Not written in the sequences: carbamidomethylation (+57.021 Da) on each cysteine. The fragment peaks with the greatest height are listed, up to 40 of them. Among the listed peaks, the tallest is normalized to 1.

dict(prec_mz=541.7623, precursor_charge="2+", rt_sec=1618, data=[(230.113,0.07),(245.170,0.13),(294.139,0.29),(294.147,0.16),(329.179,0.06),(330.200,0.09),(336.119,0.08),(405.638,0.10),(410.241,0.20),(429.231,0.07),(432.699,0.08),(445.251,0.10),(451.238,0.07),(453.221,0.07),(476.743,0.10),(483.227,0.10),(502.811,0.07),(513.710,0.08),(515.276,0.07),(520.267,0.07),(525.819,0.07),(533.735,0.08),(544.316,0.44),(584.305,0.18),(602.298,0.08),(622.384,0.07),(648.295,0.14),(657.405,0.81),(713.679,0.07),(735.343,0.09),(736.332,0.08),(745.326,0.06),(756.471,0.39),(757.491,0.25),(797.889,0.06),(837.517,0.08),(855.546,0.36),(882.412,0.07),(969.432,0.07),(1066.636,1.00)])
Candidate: LSFSEQM[+15.9949]PK
Probability: 90%
Calculated mass: 1081.5114 Da | Precursor mass error: -1.2 ppm | Share of listed intensity explained: 10% | Bonds covered: 4 of 8 | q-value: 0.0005 | Order not fixed by the main ion series: E5-K9
Ions assigned:
y5: 648.295
y6: 735.343
y7: 882.412
y8: 969.432
y5-CH4SO: 584.305
y7-H2O^2+: 432.699

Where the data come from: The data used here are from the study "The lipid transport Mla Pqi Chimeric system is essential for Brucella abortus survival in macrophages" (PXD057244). The sample is from Brucella abortus. Recorded for this sample: material: cell lysate; extract: Strep-tag affinity pull-down of MpcA (MagStrep XT beads). Protein digestion was performed with trypsin. The data come from timsTOF Pro.